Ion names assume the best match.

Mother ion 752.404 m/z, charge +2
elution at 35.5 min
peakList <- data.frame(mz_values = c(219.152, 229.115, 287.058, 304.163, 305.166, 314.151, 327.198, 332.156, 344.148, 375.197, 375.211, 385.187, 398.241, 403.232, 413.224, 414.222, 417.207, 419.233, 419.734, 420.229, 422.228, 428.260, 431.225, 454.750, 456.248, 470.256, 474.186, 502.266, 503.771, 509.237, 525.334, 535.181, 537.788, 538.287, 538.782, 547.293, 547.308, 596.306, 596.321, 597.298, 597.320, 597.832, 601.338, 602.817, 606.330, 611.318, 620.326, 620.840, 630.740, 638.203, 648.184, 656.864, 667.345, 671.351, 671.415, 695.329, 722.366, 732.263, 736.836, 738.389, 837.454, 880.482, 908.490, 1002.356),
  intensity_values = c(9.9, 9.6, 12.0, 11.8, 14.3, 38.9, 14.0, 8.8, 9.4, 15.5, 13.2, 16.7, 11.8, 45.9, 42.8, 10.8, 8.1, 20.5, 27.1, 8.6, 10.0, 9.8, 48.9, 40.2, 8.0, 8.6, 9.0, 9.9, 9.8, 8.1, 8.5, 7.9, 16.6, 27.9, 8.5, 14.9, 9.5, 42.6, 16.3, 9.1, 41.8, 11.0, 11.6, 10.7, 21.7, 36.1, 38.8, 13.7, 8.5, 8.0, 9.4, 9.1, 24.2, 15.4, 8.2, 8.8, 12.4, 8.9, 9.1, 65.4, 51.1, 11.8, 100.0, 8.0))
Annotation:
| m/z | ion |
|---|---|
| 413.224 | b4 |
| 419.233 | b8^2 |
| 431.225 | internal-PSFV |
| 454.750 | b9^2 |
| 537.788 | b11-H2O^2 |
| 596.306 | y5 |
| 611.318 | b12-H2O^2 |
| 620.326 | b12^2 |
| 667.345 | y6 |
| 738.389 | b7 |
| 837.454 | b8 |
| 908.490 | b9 |
Interpretation: RAGQPVEVAPSFVF
Confidence: 90%
Could also be: none found
Modifications: none | Molecular formula: C70H106N18O19 | Cleavages seen: 5 of 13 | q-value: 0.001 | Protein: NADPH-dependent aldehyde reductase 1, chloroplastic-like (LOC101506833, A0A1S2XVM2) | Position in protein: 286-299 | Taxon: Cicer arietinum | Neutral mass: 1502.793 Da | Specificity: one end was not made by the enzyme | Stretches of unproven order: R1-Q4, P5-E7, P10-F12, V13-F14

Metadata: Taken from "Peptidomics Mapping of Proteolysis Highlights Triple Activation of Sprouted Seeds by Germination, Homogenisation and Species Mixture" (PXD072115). The experiment used timsTOF Pro as its mass spectrometer.